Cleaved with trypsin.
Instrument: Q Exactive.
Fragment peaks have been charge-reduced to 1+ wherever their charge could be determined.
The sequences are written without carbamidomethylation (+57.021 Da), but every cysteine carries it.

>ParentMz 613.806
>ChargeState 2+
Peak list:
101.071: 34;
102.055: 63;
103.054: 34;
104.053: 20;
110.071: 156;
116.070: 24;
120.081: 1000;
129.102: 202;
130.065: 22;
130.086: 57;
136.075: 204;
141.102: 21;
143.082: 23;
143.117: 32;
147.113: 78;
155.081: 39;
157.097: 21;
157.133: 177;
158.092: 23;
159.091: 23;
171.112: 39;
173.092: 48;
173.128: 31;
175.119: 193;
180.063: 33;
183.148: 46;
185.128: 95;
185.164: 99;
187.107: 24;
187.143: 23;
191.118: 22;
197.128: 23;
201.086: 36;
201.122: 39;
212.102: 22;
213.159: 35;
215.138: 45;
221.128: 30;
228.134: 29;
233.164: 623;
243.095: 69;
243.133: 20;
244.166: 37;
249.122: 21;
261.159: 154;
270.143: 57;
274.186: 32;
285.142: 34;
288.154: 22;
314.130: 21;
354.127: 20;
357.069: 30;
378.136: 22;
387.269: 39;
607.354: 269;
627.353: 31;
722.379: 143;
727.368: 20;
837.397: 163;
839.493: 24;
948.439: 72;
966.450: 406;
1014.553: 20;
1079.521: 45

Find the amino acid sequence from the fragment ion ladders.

Precursor (2+) at m/z 613.806: neutral mass 1225.597 Da.

The y series goes from the C-terminus, and its starting value is water plus a proton (19.018):
y1 175.119: +156.101 = R
y2 274.186: +99.067 = V
y3 387.269: +113.083 = L/I
y5 607.354: +220.085 = possibly G + Y
y6 722.379: +115.025 = D
y7 837.397: +115.018 = D
y8 966.450: +129.053 = E
y9 1079.521: +113.071 = L/I
Last y ion to whole peptide (MH+): 147.08 = F

Sequence with mass gaps: FLEDD{220.085}LVR. I and L are not distinguished.

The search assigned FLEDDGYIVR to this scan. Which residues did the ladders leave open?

GY weighs 220.085, for the gap of 220.085.
The whole peptide comes to 1225.598 Da, against 1225.597 measured.

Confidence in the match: 99%
Fragment annotation:
mz,ion
102.055,Imm-E
120.081,Imm-F
136.075,Imm-Y
158.092,y1-NH3
175.119,y1
185.164,internal IV-CO
213.159,internal IV
215.138,internal LE-CO
233.164,a2
243.133,internal LE
261.159,b2
274.186,y2
387.269,y3
607.354,y5
722.379,y6
837.397,y7
948.439,y8-H2O
966.450,y8
1079.521,y9